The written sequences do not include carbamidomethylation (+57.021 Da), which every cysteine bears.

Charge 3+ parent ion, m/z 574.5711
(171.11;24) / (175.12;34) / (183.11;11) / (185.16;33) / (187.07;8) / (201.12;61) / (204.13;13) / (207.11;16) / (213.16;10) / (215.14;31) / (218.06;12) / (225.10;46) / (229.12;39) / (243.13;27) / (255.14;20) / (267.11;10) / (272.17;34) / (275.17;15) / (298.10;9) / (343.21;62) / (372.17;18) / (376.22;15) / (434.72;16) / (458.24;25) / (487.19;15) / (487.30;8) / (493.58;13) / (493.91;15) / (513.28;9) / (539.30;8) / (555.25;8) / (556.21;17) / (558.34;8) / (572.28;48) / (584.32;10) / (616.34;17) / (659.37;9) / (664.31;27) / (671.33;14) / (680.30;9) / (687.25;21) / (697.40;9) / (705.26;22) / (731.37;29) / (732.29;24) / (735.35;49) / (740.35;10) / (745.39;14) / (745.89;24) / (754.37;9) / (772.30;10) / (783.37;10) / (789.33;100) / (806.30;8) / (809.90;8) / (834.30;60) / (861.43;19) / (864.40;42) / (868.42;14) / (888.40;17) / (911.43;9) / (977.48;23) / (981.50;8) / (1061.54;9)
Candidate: SHFDSMEVGCNDAPR
Conf.: secure
Competing matches: nothing close
Molecular formula: C69H104N22O26S2
Calculated mass: 1720.6934 Da
Error: -1.1 ppm
Cleavages seen: 11 of 14
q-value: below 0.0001
Protein's organism: Ruegeria pomeroyi
Observed mass: 1720.691 Da
Order not shown by the fragments: S1-H2, S5-M6, G9-C10
Peaks accounted for:
y1 +R: 175.12
y2 +P: 272.17
y3 +A: 343.21
y4 +D: 458.24
y5 +N: 572.28
y7 +GC: 789.33
y8 +V: 888.40
b2 +SH: 225.10
b3 +F: 372.17
b4 +D: 487.19
b6 +SM: 705.26
b7 +E: 834.30
y2-NH3: 255.14
y5-NH3: 555.25
y7-NH3: 772.30
b5-H2O: 556.21
b6-H2O: 687.25
internal DA: 187.07
internal GC: 218.06
Another precursor seems to contribute: VELENGHEIIAHTAGK [z=3] - y2 204.13, b2 229.12, y3 275.17, y4 376.22, y5 513.28, y6 584.32, y7 697.40

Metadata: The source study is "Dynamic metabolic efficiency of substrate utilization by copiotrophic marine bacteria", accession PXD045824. Species listed for the study: Alteromonas macleodii and Ruegeria pomeroyi DSS-3. The protease used was trypsin. Instrument: Orbitrap Fusion.